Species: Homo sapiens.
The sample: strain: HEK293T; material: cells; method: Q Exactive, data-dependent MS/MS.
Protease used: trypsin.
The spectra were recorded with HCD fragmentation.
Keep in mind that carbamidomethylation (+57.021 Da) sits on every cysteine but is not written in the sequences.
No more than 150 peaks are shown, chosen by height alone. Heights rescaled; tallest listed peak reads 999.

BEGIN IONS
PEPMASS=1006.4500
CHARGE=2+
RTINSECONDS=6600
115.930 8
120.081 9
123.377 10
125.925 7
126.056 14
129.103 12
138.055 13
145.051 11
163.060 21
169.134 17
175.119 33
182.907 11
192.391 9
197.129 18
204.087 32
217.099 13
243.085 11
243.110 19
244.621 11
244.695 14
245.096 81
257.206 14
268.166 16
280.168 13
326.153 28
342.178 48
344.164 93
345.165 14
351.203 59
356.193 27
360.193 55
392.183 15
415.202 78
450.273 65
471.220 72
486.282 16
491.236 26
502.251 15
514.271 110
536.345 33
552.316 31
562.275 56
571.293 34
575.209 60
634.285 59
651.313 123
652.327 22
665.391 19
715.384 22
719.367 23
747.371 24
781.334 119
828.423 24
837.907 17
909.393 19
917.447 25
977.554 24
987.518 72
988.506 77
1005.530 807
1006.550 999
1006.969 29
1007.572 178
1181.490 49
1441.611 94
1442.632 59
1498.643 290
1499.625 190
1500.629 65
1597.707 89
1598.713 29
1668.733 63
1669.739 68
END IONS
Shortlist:
1. M[+15.9949]PVAVGPYGQSQPSCFDR | 90%
Formula: C86H130N24O28S2
Precursor neutral mass: 2010.885 Da
Order taken from the database: M1-P2, P7-Y8, G9-S11, P13-D17
Fragment assignments:
120.081 → imm. F
169.134 → int PV-CO
175.119 → y1
197.129 → int PV
217.099 → a2
245.096 → b2
268.166 → int PVA
280.168 → b3-CH4SO
326.153 → b3-H2O
344.164 → b3
345.165 → b3 isotope
351.203 → b4-CH4SO
415.202 → b4
450.273 → b5-CH4SO
514.271 → b5
571.293 → b6
781.334 → y6
909.393 → y7
1181.490 → y10
1441.611 → y12
1498.643 → y13
1597.707 → y14
1598.713 → y14 isotope
1668.733 → y15
1669.739 → y15 isotope